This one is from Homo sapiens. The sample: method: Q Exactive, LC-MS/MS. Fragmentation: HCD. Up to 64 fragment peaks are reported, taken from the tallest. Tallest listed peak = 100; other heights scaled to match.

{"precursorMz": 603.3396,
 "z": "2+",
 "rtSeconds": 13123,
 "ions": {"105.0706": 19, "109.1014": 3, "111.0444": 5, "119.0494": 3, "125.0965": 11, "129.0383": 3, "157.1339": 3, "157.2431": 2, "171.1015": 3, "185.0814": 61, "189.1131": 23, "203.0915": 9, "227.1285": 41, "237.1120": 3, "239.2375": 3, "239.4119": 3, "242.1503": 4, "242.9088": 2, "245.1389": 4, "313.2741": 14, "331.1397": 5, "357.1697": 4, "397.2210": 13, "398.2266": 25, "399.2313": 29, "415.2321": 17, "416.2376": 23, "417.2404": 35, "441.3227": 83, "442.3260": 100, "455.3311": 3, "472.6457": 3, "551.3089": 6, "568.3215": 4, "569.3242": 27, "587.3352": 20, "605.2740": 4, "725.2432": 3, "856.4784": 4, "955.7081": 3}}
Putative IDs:
#1 (ac)-C(cam)FLRKQRR | possible
Fragment assignments: no ion series assigned